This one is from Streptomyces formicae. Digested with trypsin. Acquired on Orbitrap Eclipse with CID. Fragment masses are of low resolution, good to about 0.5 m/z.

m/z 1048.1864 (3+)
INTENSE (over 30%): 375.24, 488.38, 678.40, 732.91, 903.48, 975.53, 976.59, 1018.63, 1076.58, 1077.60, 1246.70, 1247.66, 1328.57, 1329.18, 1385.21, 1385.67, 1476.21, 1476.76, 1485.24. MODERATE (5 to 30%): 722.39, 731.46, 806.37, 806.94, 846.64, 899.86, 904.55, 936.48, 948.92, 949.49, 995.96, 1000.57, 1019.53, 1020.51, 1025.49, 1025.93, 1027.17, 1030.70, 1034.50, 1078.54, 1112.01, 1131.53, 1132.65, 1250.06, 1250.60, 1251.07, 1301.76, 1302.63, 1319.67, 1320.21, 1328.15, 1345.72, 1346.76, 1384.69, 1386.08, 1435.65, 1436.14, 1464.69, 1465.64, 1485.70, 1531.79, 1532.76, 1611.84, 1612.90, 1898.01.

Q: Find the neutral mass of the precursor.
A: 3141.537 Da, which is the difference m/z − 1.00728 multiplied by 3.

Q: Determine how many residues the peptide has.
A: A total of 27 residues.

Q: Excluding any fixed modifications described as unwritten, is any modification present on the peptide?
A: The answer is yes: a TMTpro tag on the N-terminus.

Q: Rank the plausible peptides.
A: [TMTpro]-ANTSPAETPQYFGEVDIDGDSGVLTVR
Chance of being right: 0.99
Also possible: none

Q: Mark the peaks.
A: y3+ = 375.24 | y4+ = 488.38 | b4+ = 678.40 | y7+ = 731.46 | b11++ = 732.91 | y8+ or b6+ = 846.64 | b14++ = 899.86 | y9+ = 903.48 | y9+ 13C = 904.55 | b15++ = 948.92 | b7+ = 975.53 | b7+ 13C = 976.59 | y10-H2O+ = 1000.57 | y10+ = 1018.63 | y10+ 13C = 1019.53 | y19-NH3++ or y19-H2O++ = 1025.49 | y19++ = 1034.50 | b8+ = 1076.58 | b8+ 13C = 1077.60 | y11+ = 1131.53 | y12+ = 1246.70 | y12+ 13C = 1247.66 | b21++ = 1250.06 | b10+ = 1301.76 | b10+ 13C = 1302.63 | b23++ = 1328.57 | y13+ = 1345.72 | y13+ 13C = 1346.76 | b25++ = 1435.65 | b11+ = 1464.69 | b11+ 13C = 1465.64 | y15+ = 1531.79 | y15+ 13C = 1532.76 | b12+ = 1611.84 | b12+ 13C = 1612.90